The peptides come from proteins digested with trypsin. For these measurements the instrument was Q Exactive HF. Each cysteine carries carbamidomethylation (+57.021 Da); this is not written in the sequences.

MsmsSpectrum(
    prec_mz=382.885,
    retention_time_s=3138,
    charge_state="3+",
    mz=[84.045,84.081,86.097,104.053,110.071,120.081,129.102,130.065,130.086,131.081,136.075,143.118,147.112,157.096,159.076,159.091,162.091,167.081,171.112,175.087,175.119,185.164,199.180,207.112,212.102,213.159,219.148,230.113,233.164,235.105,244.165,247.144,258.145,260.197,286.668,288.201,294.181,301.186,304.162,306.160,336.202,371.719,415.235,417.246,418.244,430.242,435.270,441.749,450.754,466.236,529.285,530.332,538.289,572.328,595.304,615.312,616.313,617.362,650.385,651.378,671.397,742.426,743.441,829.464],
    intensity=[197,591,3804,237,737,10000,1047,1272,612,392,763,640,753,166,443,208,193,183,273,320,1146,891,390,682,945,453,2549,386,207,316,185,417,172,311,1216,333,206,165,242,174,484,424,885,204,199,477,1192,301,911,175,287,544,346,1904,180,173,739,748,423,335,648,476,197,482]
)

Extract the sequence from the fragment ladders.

The precursor m/z of 382.885 at charge 3+ translates to a neutral mass of 1145.633 Da.

y series, read from the C-terminus, beginning at water plus a proton (19.018):
y1 175.119: +156.101 = R
y2 288.201: +113.082 = L/I
y3 435.270: +147.069 = F
y4 572.328: +137.058 = H
y5 671.397: +99.069 = V
y6 742.426: +71.029 = A
y7 829.464: +87.038 = S
Delta (MH+ - last y): 317.18 = a gap that this step does not resolve

Together the steps give (317.18 Da)SAVHFLR, with each open stretch written as its mass. Mass does not tell L from I, so L stands for either.

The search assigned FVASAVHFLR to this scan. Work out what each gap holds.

The gap of 317.18 is FVA, calculated 317.174.
Its calculated mass is 1145.635 Da, and the precursor gives 1145.633.

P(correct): 99%
Fragment ions: 86.097 [Imm-L/I], 110.071 [Imm-H], 120.081 [Imm-F], 131.081 [int. AS-CO], 143.118 [int. VA-CO], 159.076 [int. AS], 171.112 [int. VA], 175.119 [y(1)], 212.102 [int. ASA-H2O], 219.148 [a(2)], 230.113 [int. ASA], 247.144 [b(2)], 258.145 [int. VAS], 286.668 [y(4)^2+], 288.201 [y(2)], 336.202 [y(5)^2+], 371.719 [y(6)^2+], 415.235 [y(7)^2+], 418.244 [y(3)-NH3], 435.270 [y(3)], 441.749 [y(8)-H2O^2+], 450.754 [y(8)^2+], 572.328 [y(4)], 671.397 [y(5)], 742.426 [y(6)], 829.464 [y(7)]